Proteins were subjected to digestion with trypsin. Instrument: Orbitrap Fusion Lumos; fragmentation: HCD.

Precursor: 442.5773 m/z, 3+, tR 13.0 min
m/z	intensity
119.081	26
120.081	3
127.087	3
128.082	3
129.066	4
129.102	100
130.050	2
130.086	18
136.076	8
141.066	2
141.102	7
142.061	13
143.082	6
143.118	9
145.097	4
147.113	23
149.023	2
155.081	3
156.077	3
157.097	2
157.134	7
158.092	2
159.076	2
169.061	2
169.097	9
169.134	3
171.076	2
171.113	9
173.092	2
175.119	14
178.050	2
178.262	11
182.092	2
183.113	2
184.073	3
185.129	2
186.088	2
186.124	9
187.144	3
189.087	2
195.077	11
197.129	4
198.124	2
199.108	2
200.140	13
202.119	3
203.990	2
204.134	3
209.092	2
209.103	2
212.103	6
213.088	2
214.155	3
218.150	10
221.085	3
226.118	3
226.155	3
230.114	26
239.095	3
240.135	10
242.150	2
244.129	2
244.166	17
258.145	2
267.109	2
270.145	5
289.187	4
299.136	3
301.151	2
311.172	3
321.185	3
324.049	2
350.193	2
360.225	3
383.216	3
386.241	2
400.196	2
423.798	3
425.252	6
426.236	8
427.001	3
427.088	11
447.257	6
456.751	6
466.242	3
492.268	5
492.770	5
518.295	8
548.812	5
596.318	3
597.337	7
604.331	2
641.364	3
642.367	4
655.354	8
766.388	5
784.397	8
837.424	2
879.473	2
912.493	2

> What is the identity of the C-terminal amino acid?
K = lysine.

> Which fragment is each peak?
147.11 y1, 218.15 y2, 289.19 y3, 145.10 y3^2+, 360.23 y4, 447.26 y5, 518.30 y6, 655.35 y7, 784.40 y8, 912.49 y9, 456.75 y9^2+, 492.27 y10^2+, 548.81 y11^2+, 230.11 b2, 879.47 b8, 129.10 y1-H2O, 130.09 y1-NH3, 200.14 y2-H2O, 766.39 y8-H2O, 604.33 y12-NH3^2+, 212.10 b2-H2O, 213.09 b2-NH3, 202.12 a2, 301.15 int ASAA, 466.24 int AKEH, 492.77 y10^2+ 13C

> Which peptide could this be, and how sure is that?
TQLAKEHASAAAK
Est. probability: 99%